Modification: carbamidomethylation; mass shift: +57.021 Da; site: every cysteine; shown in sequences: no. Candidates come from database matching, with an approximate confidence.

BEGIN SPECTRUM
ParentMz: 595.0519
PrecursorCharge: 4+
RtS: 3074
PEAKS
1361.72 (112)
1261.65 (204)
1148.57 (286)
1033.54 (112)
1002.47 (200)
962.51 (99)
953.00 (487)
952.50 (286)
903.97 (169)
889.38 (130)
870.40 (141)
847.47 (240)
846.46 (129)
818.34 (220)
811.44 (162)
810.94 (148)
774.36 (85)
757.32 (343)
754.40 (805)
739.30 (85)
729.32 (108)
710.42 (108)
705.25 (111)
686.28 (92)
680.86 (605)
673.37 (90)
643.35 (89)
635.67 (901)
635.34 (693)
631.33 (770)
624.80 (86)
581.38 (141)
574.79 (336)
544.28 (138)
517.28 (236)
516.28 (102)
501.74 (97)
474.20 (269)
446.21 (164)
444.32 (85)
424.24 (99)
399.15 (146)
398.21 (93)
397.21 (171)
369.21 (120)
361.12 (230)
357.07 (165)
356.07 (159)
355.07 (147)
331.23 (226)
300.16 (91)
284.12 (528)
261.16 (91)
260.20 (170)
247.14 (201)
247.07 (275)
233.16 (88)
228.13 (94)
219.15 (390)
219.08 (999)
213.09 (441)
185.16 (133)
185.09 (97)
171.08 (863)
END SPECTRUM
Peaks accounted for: 260.20: y2 +IK, 331.23: y3 +A, 444.32: y4 +I, 581.38: y5 +H, 710.42: y6 +E, 847.47: y7 +H, 424.24: y7²⁺, 962.51: y8 +D, 1033.54: y9 +A, 517.28: y9²⁺, 1148.57: y10 +D, 574.79: y10²⁺, 1261.65: y11 +I, 631.33: y11²⁺, 680.86: y12²⁺ +V, 754.40: y13²⁺ +F, 810.94: y14²⁺ +L, 846.46: y15²⁺ +A, 903.97: y16²⁺ +D, 952.50: y17²⁺ +P, 635.34: y17³⁺, 247.07: b2 +DM, 361.12: b4 +GG, 474.20: b5 +L, 686.28: b7 +PD, 757.32: b8 +A, 870.40: b9 +L, 739.30: b8-H2O, 219.08: a2, 446.21: a5, 729.32: a8, 185.09: int. PD-CO, 213.09: int. PD, 219.15: int. FV-CO, 228.13: int. GGL, 233.16: int. LF-CO, 247.14: int. FV, 261.16: int. LF, 284.12: int. PDA, 300.16: int. DAL, 397.21: int. LPDA, 544.28: int. PDALF, 643.35: int. PDALFV, 635.67: y17³⁺ 13C, 811.44: y14²⁺ 13C, 953.00: y17²⁺ 13C
Assignment: DMGGLPDALFVIDADHEHIAIK (confidence 0.99)
PTMs: none
Elemental formula: C106H165N27O33S
Calculated mass: 2376.1784 Da
Share of listed intensity explained: 80%
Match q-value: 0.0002
Measured neutral mass: 2376.178 Da
Stretches of unproven order: D1-M2, I21-K22

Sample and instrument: The sample: method: data-dependent acquisition. Peptides were generated by digestion with trypsin. Precursors were fragmented using HCD.